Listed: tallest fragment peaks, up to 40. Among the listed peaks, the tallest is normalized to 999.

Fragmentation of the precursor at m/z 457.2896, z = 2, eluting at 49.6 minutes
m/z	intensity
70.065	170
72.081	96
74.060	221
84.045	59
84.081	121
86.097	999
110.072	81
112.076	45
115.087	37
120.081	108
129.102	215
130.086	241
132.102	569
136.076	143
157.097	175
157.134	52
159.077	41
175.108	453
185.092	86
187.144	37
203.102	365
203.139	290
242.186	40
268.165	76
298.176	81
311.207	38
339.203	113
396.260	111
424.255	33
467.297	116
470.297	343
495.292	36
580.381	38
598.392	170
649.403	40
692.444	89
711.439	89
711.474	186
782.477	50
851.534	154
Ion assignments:
- 132.10: y1
- 203.14: y2
- 470.30: y5
- 598.39: y6
- 711.47: y7
- 203.10: b2
- 711.44: b7
- 782.48: b8
- 185.09: b2-H2O
- 298.18: b3-H2O
- 74.06: a1
- 175.11: a2
- 242.19: internal IK
- 268.17: internal PGL
- 339.20: internal PGLA
- 396.26: internal IKPG
- 70.07: immonium P
- 84.08: immonium K-NH3
- 86.10: immonium L/I
Best candidate: TTIKPGLAL, 0.99
PTMs: none
Theoretical neutral mass: 912.5644 Da
Precursor mass error: +0.3 ppm
Bonds covered: 5 of 8
Source protein: tRNA N6-adenosine threonylcarbamoyltransferase, mitochondrial (OSGEPL1, Q9H4B0)
Protein positions: 114-122
Taxon: Homo sapiens
Residues whose order the peaks leave open: P5-L7

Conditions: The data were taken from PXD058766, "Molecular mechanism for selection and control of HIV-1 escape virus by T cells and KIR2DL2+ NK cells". Species in the dataset: Homo sapiens and Human immunodeficiency virus 1. Was there a digestion step? No, the peptides were measured without protease treatment. Instrument = Q Exactive HF.